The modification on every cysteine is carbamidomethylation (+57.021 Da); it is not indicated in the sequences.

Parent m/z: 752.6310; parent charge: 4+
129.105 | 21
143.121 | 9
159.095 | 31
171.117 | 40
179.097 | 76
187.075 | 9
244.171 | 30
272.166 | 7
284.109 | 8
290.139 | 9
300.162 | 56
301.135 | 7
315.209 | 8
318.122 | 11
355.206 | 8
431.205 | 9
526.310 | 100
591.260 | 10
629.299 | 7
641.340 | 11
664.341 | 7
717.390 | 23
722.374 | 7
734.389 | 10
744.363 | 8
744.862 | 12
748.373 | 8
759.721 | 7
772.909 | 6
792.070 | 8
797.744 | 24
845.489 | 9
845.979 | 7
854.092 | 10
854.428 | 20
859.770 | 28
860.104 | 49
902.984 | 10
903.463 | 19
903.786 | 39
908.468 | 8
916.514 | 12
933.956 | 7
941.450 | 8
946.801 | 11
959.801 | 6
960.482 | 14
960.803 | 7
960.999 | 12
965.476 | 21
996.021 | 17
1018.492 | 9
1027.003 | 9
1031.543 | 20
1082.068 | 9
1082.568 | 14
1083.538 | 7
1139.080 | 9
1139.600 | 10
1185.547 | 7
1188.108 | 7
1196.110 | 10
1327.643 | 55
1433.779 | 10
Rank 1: LGEMWNNTAADDKQ(deam)PYEKKAAKLKEK - 0.90
PTMs: deamidation on Q14
Molecular formula: C132H211N35O43S
Theoretical neutral mass: 3006.5121 Da
Mass error: -5.7 ppm
Intensity explained: 24%
Bonds covered: 10 of 25
Observed mass: 3006.495 Da
Interpreted peaks: prec-NH3++++ at 748.373, y20+++ at 759.721, y21+++ at 797.744, y14++ at 845.489, y22+++ at 859.770, y22+++ 13C at 860.104, y15++ at 902.984, y23+++ at 903.463, y25+++ at 965.476, y17++ at 996.021, y18++ at 1031.543, y19++ at 1082.068, y19++ 13C at 1082.568, y20++ at 1139.080, y21++ at 1196.110

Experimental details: organism=Homo sapiens. Protein digestion was performed with trypsin. The experiment used HCD for fragmentation.